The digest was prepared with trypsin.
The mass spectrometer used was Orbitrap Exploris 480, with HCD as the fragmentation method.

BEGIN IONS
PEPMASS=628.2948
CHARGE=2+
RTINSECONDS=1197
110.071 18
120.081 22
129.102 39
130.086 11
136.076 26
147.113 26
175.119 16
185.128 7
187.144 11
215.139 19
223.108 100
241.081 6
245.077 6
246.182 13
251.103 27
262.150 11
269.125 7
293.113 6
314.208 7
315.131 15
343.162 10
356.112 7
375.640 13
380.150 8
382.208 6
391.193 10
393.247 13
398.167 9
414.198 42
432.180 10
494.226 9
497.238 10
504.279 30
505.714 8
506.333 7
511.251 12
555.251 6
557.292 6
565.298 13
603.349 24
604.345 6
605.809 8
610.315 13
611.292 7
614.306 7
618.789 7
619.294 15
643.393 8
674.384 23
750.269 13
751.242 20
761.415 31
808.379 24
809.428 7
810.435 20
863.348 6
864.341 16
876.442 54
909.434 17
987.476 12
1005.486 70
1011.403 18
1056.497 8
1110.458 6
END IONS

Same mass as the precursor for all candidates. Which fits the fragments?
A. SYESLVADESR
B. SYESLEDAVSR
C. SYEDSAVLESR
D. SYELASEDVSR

Chosen: C (SYEDSAVLESR).

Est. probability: 0.99
Marked peaks: imm(Y) 136.076 | y1 175.119 | a2 223.108 | int ED 245.077 | b2 251.103 | y2 262.150 | int YE 293.113 | b3 380.150 | y3 391.193 | y4 504.279 | y5 603.349 | parent-H2O++ 619.294 | y6 674.384 | y7 761.415 | y8 876.442 | y9-H2O 987.476 | y9 1005.486